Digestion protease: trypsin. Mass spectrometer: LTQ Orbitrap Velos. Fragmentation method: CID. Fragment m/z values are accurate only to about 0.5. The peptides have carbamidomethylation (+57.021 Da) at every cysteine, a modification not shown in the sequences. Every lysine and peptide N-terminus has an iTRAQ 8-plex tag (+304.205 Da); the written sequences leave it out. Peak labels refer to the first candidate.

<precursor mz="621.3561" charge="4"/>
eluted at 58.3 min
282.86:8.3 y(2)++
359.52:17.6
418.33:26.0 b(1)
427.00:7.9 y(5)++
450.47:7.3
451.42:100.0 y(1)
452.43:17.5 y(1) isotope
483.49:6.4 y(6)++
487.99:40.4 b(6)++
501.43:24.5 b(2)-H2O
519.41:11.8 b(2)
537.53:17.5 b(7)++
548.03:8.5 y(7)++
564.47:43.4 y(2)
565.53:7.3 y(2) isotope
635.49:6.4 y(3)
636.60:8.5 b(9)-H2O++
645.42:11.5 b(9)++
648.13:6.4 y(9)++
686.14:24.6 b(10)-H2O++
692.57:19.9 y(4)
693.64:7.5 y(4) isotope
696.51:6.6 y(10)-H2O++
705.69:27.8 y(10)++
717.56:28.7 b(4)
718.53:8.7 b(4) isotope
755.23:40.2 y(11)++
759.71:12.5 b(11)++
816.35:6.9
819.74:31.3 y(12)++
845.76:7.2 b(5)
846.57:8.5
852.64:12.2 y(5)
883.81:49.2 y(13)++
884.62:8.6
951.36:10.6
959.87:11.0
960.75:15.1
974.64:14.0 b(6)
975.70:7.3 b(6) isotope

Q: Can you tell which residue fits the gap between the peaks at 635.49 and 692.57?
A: The gap amounts to 57.08; the matching residue is glycine (G) at residue mass 57.02.

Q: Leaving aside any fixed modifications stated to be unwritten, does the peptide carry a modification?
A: No, none to report.

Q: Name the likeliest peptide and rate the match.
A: {"ITVVQEVDTVEICGALK": "99%"}

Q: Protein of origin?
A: Glycerol-3-phosphate dehydrogenase [NAD(+)], cytoplasmic (Gpd1, O35077, Rattus norvegicus), residues 188 to 204.